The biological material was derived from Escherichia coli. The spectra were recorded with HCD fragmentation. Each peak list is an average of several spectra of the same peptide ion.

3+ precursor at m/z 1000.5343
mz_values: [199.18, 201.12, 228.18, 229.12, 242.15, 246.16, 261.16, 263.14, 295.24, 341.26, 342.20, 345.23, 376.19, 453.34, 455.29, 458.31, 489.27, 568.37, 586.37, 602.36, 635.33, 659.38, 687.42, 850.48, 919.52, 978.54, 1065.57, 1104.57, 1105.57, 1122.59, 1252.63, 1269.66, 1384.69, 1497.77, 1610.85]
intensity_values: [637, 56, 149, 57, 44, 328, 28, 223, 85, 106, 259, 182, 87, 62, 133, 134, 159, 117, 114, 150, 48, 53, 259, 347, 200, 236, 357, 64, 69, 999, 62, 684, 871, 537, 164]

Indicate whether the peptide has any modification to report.
Yes. Modification entry: oxidation on M1.

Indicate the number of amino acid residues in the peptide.
Length: 25 residues.

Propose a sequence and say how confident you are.
M(ox)TENIHKHRILILDFGSQYTQLVAR 0.98

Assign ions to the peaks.
246.16 [y2] | 345.23 [y3] | 458.31 [y4] | 586.37 [y5] | 687.42 [y6] | 850.48 [y7] | 978.54 [y8] | 1065.57 [y9] | 1122.59 [y10] | 1269.66 [y11] | 635.33 [y11^2] | 1384.69 [y12] | 1497.77 [y13] | 1610.85 [y14] | 1105.57 [y10-17] | 1252.63 [y11-17] | 201.12 [internal-LD-28] | 229.12 [internal-LD] | 242.15 [internal-QL] | 342.20 [internal-ILD] | 376.19 [internal-LDF] | 453.34 [internal-ILIL] | 455.29 [internal-LILD] | 489.27 [internal-ILDF]

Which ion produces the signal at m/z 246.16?
The peak at m/z 246.16 is y2: the last 2 residues (AR), charge 1+.